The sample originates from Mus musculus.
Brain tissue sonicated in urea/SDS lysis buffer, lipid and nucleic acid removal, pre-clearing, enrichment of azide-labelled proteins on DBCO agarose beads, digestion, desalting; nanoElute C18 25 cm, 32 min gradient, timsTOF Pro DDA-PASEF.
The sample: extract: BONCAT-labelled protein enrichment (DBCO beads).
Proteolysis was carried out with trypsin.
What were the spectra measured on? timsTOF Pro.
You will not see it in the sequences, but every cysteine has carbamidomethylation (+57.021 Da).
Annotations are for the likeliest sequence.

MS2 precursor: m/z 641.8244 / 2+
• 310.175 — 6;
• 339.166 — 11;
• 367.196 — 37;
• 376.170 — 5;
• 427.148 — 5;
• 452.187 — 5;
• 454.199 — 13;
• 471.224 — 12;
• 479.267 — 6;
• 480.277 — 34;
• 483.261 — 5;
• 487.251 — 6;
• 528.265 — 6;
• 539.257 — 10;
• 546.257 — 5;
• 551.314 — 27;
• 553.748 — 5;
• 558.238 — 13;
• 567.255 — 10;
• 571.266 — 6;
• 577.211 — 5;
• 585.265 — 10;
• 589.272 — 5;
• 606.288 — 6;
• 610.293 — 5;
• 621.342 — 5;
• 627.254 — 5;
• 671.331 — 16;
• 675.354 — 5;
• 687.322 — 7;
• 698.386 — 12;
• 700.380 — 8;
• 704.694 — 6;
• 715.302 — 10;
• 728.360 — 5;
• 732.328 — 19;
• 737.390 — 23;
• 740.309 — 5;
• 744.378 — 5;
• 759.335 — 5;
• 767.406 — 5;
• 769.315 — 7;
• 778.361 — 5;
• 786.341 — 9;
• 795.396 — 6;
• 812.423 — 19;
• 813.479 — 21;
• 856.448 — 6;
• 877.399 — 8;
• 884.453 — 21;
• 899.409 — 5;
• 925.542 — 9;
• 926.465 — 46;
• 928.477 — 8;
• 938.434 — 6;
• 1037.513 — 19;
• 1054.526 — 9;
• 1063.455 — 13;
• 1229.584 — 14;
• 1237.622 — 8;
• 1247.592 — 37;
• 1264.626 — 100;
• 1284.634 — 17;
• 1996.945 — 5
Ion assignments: 310.175 y(2)+; 339.166 b(3)-H2O+; 367.196 y(3)+; 454.199 b(4)-NH3+; 471.224 b(4)+; 480.277 y(4)+; 551.314 y(5)+; 567.255 b(5)-H2O+; 585.265 b(5)+; 698.386 y(6)+; 715.302 b(6)-NH3+; 732.328 b(6)+; 786.341 b(7)-NH3+; 795.396 y(7)-NH3+; 812.423 y(7)+; 899.409 b(8)-NH3+; 926.465 y(8)+; 1037.513 y(9)-NH3+; 1054.526 y(9)+
Proposed peptides:
1. [+27.9949]-LSQNNFALGYK (fairly high)
Modifications: formylation on the N-terminus | Precursor mass error: -0.9 ppm | Share of listed intensity explained: 39% | Backbone bonds with an ion: 8 of 10 | Protein: Non-selective voltage-gated ion channel VDAC3 (Vdac3, Q60931) | Protein positions: 164-174 | Residues the ladder does not order: L1-S2, Y10-K11